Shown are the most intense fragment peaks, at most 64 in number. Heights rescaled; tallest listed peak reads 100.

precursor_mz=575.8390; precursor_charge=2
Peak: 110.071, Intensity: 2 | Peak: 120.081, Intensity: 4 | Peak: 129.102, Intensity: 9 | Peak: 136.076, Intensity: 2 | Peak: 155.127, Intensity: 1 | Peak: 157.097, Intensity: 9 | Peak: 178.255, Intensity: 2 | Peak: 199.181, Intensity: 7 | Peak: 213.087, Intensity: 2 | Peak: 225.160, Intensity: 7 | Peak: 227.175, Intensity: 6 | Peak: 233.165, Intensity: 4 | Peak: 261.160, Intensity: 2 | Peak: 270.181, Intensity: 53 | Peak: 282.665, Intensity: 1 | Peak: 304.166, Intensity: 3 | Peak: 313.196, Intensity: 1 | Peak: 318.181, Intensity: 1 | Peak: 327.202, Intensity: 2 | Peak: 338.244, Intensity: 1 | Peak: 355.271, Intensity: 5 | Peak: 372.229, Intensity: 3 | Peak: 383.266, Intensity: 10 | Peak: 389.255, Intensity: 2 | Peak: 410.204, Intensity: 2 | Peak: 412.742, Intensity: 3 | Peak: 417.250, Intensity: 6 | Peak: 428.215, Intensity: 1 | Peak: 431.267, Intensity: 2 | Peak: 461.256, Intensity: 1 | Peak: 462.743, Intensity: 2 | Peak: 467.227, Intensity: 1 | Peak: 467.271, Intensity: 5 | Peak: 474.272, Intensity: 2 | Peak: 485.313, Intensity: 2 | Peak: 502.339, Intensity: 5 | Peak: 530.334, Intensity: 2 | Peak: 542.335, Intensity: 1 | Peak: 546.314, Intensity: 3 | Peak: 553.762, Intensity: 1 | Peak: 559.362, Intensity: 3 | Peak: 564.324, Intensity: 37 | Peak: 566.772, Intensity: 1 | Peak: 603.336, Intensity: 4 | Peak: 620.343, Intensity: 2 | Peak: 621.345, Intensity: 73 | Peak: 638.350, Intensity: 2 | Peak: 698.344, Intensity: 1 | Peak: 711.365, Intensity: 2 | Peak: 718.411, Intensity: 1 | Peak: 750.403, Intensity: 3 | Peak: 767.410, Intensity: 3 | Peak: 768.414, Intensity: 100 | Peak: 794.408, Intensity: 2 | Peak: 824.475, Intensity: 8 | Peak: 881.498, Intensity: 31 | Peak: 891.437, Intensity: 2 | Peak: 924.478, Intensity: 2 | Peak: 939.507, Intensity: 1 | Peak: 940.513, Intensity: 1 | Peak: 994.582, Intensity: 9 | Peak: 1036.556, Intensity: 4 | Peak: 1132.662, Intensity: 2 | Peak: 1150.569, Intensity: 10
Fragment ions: y8+ (768.41); y7+ (621.35); b3+ (270.18); y6+ (564.32); y9+ (881.50); b4+ (383.27); y10+ (994.58); b2+ (157.10); a2+ (129.10); int LL-CO (199.18); int LL (227.18); a4+ (355.27); y5+ (467.27); a5+ (502.34); imm F (120.08); y7-H2O+ (603.34); int LF-CO (233.17); y6-H2O+ (546.31); y8-H2O+ (750.40); b5+ (530.33); int LLFG (431.27); int PPGTG (410.20); int LF (261.16); int LFG (318.18); y3+ (313.20); y1+ (155.13); y6++ (282.67)
Proposed peptide: GVLLFGPPGTGK[+8.0142] (secure, 99%)
Elemental formula: C48[13C]6H87N11[15N]2O14 | Precursor error: -0.3 ppm | Matched intensity: 81% | Backbone bonds with an ion: 8 of 11 | Protein match: 26S proteasome regulatory subunit 7 (PSMC2, P35998)

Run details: Taxon: Homo sapiens. Sample details: strain: Jurkat T cells with heavy-labelled Raji B cells; material: PD-1-OST affinity-purified complexes from cell lysate; extract: Strep-Tactin affinity purification. enzyme=trypsin. For these measurements the instrument was Orbitrap Fusion Lumos. Fragment peaks have been charge-reduced to 1+ wherever their charge could be determined.